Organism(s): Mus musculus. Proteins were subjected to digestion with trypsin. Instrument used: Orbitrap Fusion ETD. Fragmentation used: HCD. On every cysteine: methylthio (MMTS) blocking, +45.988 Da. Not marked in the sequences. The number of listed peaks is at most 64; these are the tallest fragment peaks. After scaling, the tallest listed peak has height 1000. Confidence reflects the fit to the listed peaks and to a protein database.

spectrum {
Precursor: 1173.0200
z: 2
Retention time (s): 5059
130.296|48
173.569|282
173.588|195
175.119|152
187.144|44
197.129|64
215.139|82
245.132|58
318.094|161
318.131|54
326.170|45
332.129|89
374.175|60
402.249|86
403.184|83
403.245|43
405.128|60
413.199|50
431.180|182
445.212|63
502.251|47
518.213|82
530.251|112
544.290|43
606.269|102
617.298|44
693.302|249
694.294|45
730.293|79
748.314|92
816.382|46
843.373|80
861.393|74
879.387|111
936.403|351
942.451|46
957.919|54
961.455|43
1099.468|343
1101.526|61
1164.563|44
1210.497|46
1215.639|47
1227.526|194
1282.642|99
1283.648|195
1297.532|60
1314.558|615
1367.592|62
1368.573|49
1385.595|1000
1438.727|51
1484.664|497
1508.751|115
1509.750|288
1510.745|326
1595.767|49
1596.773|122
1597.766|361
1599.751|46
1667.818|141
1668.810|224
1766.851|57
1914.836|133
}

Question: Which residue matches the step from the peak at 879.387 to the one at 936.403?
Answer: With a residue mass of 57.021, glycine (G) matches the gap of 57.016.

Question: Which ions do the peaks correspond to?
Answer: 1385.595 y_12; 1314.558 y_11; 1484.664 y_13; 936.403 y_8; 1099.468 y_9; 693.302 y_6; 1227.526 y_10; 431.180 int PCAL; 318.094 int PCA; 175.119 y_1; 1914.836 y_17; 530.251 int PCALV; 879.387 y_7; 606.269 y_5; 215.139 b_2; 843.373 b_8-H2O; 730.293 b_7-H2O; 861.393 b_8; 197.129 b_2-H2O; 1367.592 y_12-H2O; 405.128 int SPCA; 1297.532 y_11-NH3; 318.131 int TES; 957.919 y_17++; 1368.573 y_12-NH3; 942.451 b_9-H2O; 1210.497 y_10-NH3; 326.170 b_3-H2O; 187.144 a_2

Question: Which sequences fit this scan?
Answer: LTESPCALVASQYGWSGNMER (0.99)

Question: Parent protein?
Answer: Endoplasmin (Hsp90b1, P08113), residues 640 to 660.

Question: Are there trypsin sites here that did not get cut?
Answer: No.